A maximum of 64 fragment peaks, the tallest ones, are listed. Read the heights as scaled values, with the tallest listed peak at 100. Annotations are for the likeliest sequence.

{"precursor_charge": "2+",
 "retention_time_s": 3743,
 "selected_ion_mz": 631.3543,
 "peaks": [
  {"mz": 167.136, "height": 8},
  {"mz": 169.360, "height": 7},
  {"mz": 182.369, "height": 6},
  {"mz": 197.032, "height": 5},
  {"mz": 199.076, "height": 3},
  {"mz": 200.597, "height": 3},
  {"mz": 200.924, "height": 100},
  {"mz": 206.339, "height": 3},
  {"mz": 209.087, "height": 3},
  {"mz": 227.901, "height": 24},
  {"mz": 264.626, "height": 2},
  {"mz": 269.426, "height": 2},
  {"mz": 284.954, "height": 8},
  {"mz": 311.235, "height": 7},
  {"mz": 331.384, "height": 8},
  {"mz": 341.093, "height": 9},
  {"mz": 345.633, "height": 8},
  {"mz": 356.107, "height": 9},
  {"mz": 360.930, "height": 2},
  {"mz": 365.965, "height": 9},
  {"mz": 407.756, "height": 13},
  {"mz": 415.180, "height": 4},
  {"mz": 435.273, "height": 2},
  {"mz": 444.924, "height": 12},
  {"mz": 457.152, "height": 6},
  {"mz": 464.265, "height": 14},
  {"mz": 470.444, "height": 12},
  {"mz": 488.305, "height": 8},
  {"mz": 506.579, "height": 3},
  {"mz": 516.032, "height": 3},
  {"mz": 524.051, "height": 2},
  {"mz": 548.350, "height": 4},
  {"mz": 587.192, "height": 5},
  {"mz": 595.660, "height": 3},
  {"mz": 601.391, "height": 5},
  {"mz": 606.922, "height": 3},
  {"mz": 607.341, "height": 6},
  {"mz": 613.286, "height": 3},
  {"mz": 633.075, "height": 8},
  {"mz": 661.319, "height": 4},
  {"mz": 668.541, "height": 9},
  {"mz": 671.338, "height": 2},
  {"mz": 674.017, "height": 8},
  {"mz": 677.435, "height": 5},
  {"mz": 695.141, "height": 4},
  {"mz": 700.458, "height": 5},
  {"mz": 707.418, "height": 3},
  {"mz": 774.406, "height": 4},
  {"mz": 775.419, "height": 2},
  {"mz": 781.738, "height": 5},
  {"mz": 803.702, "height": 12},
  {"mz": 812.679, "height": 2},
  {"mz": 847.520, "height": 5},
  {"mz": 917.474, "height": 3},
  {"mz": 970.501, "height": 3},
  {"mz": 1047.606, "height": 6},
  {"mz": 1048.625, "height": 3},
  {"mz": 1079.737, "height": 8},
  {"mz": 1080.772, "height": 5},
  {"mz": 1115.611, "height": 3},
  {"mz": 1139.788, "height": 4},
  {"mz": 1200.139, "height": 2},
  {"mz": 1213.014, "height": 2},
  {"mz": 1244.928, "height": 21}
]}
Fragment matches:
| m/z | ion |
|---|---|
| 488.305 | y4 |
| 601.391 | y5 +I |
| 700.458 | y6 +V |
| 847.520 | y7 +F |
| 1047.606 | y9 +EA |
| 415.180 | b4 |
| 661.319 | b6 +FV |
| 774.406 | b7 +I |
| 1115.611 | b10 +EVL |
Peptide call: DVEAFVIEVLK - strong, 90%
Theoretical neutral mass: 1260.6966 Da
Mass error: -2.0 ppm
Intensity explained: 9%
Protein match: Eukaryotic translation initiation factor 3 subunit M (101737255, A0A8R1WIC7)
Observed mass: 1260.694 Da
Residues the ladder does not order: D1-V2, E3-A4, E8-L10

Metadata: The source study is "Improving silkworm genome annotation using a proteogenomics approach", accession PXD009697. This one is from Bombyx mori. The proteins were cleaved with trypsin. MS instrument: LTQ Orbitrap.